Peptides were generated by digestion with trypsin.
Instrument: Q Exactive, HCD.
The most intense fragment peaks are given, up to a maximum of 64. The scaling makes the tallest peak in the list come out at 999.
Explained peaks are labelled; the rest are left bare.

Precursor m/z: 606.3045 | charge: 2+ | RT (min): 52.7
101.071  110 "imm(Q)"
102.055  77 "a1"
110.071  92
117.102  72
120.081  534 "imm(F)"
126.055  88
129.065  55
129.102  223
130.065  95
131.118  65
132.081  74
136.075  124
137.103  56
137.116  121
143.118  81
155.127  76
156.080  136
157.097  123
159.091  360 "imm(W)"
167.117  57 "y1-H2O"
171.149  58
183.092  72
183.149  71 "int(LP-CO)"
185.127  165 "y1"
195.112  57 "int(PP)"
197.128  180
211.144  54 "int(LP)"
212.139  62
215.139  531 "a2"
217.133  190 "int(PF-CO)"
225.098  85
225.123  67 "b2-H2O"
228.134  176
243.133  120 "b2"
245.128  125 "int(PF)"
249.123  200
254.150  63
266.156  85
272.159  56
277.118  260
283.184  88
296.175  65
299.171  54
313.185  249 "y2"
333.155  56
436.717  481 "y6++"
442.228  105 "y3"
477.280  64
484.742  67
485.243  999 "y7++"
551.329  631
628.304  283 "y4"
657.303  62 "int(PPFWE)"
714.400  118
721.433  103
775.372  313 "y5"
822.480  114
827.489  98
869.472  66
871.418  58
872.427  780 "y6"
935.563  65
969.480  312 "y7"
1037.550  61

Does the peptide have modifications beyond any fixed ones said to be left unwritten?
Yes, modified as follows: a heavy SILAC label on R9.

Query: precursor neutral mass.
(m/z − 1.00728) × 2 = 1210.594 Da.

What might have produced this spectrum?
ELPPFWEQR(+10)
Probability correct: 90%

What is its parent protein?
Helicase-like transcription factor (HLTF, Q14527), residues 259 to 267.

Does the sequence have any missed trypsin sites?
Missed sites: 0.

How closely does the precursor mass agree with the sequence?
The theoretical value, m/z 606.3078, yields a relative error of -5.4 ppm.

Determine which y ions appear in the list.
y1, y2, y3, y4, y5, y6 and y7.